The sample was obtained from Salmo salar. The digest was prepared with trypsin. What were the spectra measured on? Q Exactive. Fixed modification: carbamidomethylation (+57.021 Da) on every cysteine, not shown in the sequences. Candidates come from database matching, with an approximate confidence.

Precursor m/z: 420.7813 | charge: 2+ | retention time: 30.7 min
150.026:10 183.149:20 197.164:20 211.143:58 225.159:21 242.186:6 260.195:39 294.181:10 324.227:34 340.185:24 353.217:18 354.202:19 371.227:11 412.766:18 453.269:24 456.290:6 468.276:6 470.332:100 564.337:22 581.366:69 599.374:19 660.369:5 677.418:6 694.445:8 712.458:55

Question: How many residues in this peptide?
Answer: 7 amino acid residues.

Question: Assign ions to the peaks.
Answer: internal PL-CO at 183.149; internal PL at 211.143; b2-NH3 at 225.159; b2 at 242.186; y2 at 260.195; internal PLI at 324.227; internal LEP at 340.185; b3-H2O at 353.217; b3-NH3 at 354.202; b3 at 371.227; internal LEPL at 453.269; b4 at 468.276; y4 at 470.332; b5-NH3 at 564.337; b5 at 581.366; y5 at 599.374; b6-NH3 at 677.418; b6 at 694.445; y6 at 712.458

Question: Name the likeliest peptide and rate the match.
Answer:
  KLEPLIK: 0.99

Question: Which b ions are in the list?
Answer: b2, b3, b4, b5 and b6.

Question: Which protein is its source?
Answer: Apolipoprotein A-I (apoa1, P27007), residues 137 to 143 (other genes whose proteins hold it: 2).